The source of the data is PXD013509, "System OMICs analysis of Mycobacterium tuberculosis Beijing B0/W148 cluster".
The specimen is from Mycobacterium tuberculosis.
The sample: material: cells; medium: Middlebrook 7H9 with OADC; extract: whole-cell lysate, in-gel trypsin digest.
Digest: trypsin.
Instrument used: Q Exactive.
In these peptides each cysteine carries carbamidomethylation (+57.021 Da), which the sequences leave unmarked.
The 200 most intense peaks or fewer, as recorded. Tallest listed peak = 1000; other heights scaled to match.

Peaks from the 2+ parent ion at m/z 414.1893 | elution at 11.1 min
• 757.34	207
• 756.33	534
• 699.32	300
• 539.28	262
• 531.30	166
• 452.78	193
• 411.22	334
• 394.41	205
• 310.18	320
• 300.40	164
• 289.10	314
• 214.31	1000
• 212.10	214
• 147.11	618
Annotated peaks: 147.11 is y1 +K, 310.18 is y2 +Y, 411.22 is y3 +T, 539.28 is y4 +Q, 699.32 is y5 +C, 756.33 is y6 +G, 289.10 is b3 +AGC, 757.34 is y6 isotope
Ranking:
1) AGCQTYK, confident
Mods: only the fixed ones
Formula: C34H54N10O12S
Theoretical neutral mass: 826.3643 Da
Order taken from the database: none